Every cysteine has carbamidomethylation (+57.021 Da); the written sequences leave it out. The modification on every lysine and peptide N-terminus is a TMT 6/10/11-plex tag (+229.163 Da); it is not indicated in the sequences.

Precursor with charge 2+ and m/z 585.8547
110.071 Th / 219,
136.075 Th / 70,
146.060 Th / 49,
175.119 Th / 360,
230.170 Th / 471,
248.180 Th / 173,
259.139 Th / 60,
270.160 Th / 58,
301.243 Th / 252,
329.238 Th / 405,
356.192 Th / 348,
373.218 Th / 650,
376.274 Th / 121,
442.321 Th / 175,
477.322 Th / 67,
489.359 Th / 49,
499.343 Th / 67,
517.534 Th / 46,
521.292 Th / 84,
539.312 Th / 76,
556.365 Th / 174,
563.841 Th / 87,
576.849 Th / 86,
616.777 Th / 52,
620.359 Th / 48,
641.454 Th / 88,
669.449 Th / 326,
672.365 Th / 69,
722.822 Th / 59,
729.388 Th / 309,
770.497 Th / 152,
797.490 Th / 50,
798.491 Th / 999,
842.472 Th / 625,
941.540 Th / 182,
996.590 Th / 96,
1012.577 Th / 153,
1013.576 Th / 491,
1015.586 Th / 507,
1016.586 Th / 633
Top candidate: VLGGLEPTR
Chance of being right: 99%
Alternatives: none found
PTMs: only the fixed ones
Formula: C49[13C]4H92N13[15N]O15
Theoretical neutral mass: 1169.6971 Da
Precursor mass error: -1.9 ppm
Bond coverage: 7 of 8
From protein: Type 2C protein phosphatase-like protein (CTHT_0005940, G0RY99)
Residues: 403-411
Taxon: Chaetomium thermophilum
Labelled peaks:
110.071 Th / 219 = none,
136.075 Th / 70 = none,
146.060 Th / 49 = none,
175.119 Th / 360 = y1,
230.170 Th / 471 = whole tag,
248.180 Th / 173 = none,
259.139 Th / 60 = y2-NH3,
270.160 Th / 58 = none,
301.243 Th / 252 = a1,
329.238 Th / 405 = b1,
356.192 Th / 348 = y3-NH3,
373.218 Th / 650 = y3,
376.274 Th / 121 = none,
442.321 Th / 175 = b2,
477.322 Th / 67 = none,
489.359 Th / 49 = none,
499.343 Th / 67 = b3,
517.534 Th / 46 = none,
521.292 Th / 84 = none,
539.312 Th / 76 = none,
556.365 Th / 174 = b4,
563.841 Th / 87 = none,
576.849 Th / 86 = precursor-H2O++,
616.777 Th / 52 = none,
620.359 Th / 48 = none,
641.454 Th / 88 = a5,
669.449 Th / 326 = b5,
672.365 Th / 69 = y6,
722.822 Th / 59 = none,
729.388 Th / 309 = y7,
770.497 Th / 152 = a6,
797.490 Th / 50 = none,
798.491 Th / 999 = b6,
842.472 Th / 625 = y8,
941.540 Th / 182 = none,
996.590 Th / 96 = b8,
1012.577 Th / 153 = none,
1013.576 Th / 491 = none,
1015.586 Th / 507 = none,
1016.586 Th / 633 = none

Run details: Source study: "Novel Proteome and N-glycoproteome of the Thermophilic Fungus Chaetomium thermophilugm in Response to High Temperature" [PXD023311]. The sample was prepared from Thermochaetoides thermophila. Proteins were cut into peptides with trypsin. MS/MS on Q Exactive Plus, fragmentation by HCD.